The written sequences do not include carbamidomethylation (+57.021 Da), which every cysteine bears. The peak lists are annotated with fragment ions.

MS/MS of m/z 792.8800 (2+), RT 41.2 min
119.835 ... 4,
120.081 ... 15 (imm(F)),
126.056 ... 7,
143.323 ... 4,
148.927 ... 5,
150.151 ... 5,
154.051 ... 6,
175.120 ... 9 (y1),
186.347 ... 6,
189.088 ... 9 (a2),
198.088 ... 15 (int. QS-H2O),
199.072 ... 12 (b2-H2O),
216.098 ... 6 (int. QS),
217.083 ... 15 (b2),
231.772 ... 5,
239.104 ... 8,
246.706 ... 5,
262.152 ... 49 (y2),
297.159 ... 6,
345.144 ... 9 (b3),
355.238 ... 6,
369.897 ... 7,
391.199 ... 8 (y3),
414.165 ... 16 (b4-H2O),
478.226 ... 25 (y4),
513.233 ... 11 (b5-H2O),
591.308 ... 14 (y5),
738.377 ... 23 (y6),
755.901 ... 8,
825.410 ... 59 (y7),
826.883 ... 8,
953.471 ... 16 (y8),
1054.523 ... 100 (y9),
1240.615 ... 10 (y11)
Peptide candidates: {"SEQSVTQSFLSESR": 0.99}
PTMs: none | Mass error: +1.7 ppm | Bonds covered: 11 of 13 | Protein: GTPase IMAP family member 8 (GIMAP8, Q8ND71) | Organism: Homo sapiens | Residues whose order the peaks leave open: S1-E2, S4-V5

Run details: Material from Homo sapiens was analysed. Fragmented by HCD.